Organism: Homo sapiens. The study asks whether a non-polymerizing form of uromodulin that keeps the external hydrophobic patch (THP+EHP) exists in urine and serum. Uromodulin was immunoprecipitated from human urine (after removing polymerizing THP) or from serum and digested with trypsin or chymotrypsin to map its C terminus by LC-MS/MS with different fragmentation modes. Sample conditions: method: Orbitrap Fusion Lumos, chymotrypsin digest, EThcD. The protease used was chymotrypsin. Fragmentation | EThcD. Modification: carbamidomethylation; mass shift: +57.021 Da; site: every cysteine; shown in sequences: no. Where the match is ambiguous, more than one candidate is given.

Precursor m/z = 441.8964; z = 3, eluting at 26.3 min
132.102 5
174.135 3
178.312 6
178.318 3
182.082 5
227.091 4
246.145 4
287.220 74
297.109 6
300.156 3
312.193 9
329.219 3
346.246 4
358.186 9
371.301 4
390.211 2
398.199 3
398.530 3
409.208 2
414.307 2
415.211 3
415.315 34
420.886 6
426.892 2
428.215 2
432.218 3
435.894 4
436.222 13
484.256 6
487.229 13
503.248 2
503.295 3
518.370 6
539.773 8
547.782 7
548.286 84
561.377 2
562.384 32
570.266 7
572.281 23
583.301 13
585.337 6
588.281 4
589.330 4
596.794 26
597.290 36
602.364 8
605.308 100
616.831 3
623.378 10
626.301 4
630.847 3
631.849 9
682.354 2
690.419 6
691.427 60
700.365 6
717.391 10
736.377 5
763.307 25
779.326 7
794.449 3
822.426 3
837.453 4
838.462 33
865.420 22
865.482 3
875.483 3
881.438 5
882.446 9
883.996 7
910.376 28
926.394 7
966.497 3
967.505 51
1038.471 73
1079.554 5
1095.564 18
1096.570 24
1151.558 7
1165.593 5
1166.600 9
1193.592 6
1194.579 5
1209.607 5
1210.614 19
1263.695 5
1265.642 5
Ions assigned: 132.102 = y_1 +L; 246.145 = y_2 +N; 503.248 = y_4 +EQ; 779.326 = y_6 +EM[+15.9949]; 926.394 = y_7 +F; 358.186 = z_3 +QNL; 487.229 = z_4 +E; 763.307 = z_6 +EM[+15.9949]; 910.376 = z_7 +F; 1038.471 = z_8 +K; 1151.558 = z_9 +I; 539.773 = b_8 2+; 596.794 = b_9 2+ +N; 174.135 = c_1 +R; 287.220 = c_2 +I; 415.315 = c_3 +K; 562.384 = c_4 +F; 691.427 = c_5 +E; 838.462 = c_6 +M[+15.9949]; 967.505 = c_7 +E; 484.256 = c_7 2+; 1095.564 = c_8 +Q; 548.286 = c_8 2+; 1209.607 = c_9 +N; 605.308 = c_9 2+; 588.281 = b_9-NH3 2+; 414.307 = c_3-H; 561.377 = c_4-H; 690.419 = c_5-H; 837.453 = c_6-H; 966.497 = c_7-H; 435.894 = prec-H2O 3+; 436.222 = prec-NH3 3+; 1096.570 = c_8 M+1
ID: RIKFEM[+15.9949]EQNL, secure
Precursor mass error: +1.6 ppm
Bond coverage: 9 of 9
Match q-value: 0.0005
Source protein: Keratin, type I cytoskeletal 9 (KRT9, P35527)
Protein positions: 240-249
Species: Homo sapiens